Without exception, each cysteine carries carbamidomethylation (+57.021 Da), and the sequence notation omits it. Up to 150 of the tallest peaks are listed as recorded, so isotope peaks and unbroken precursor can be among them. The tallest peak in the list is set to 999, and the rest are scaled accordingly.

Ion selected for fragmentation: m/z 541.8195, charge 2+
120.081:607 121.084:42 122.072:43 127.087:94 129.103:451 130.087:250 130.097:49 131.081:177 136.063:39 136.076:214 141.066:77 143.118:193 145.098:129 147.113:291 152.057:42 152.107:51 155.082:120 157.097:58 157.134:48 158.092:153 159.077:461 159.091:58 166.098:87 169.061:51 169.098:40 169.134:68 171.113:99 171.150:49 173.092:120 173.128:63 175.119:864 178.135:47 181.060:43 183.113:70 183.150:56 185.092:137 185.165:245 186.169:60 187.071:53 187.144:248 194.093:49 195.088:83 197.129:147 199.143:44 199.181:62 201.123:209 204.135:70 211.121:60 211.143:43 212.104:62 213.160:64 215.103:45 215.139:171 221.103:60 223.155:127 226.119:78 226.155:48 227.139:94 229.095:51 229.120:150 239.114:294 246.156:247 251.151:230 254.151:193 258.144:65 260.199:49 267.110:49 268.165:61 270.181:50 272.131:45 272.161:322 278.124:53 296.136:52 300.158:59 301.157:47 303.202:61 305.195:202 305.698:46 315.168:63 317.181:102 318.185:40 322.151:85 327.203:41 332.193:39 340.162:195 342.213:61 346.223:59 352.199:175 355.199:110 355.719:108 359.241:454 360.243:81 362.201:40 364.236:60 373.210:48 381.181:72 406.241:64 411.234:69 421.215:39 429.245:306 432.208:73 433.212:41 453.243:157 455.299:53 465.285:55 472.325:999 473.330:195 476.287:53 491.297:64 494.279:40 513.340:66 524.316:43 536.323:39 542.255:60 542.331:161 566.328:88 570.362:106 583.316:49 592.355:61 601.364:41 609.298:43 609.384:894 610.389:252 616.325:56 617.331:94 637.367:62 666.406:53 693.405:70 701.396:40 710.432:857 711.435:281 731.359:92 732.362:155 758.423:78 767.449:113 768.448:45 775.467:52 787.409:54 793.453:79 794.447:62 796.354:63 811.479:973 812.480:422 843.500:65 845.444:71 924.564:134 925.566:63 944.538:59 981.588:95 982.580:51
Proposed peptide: TGLTTHLLAR
Est. probability: 99%
Modified residues: none | Theoretical neutral mass: 1081.6244 Da | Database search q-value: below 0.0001 | Protein: Cytosine permease (codB, B4EX93) | Position in protein: 77-86 | Species: Proteus mirabilis
Fragment assignments:
175.119: y1 +R
246.156: y2 +A
359.241: y3 +L
472.325: y4 +L
609.384: y5 +H
305.195: y5²⁺
710.432: y6 +T
355.719: y6²⁺
811.479: y7 +T
406.241: y7²⁺
924.564: y8 +L
981.588: y9 +G
491.297: y9²⁺
159.077: b2 +TG
272.161: b3 +L
373.210: b4 +T
158.092: y1-NH3
342.213: y3-NH3
455.299: y4-NH3
592.355: y5-NH3
693.405: y6-NH3
794.447: y7-NH3
141.066: b2-H2O
254.151: b3-H2O
355.199: b4-H2O
131.081: a2
143.118: int. GL-CO
171.113: int. GL
187.144: int. LT-CO
197.129: int. LT-H2O
215.139: int. LT
223.155: int. HL-CO
251.151: int. HL
322.151: int. TTH-H2O
340.162: int. TTH
364.236: int. HLL
453.243: int. LTTH
465.285: int. THLL
305.698: y5²⁺ 13C
360.243: y3 13C
473.330: y4 13C
610.389: y5 13C
711.435: y6 13C
812.480: y7 13C
925.566: y8 13C
Likely co-fragmented peptide: HTIEVVIDR (2+, m/z 541.30): b2 239.114, b3 352.199, y5 601.364, y7 843.500, y8 944.538

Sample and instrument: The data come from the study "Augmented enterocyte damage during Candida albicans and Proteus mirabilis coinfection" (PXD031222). Organisms in this study: Candida albicans and Proteus mirabilis HI4320. Experimental condition: strain: HI4320; medium: KBM cell culture medium; treatment: none (unconditioned medium); time: 5 h. Digestion was done with trypsin. The instrument in this experiment was Q Exactive HF.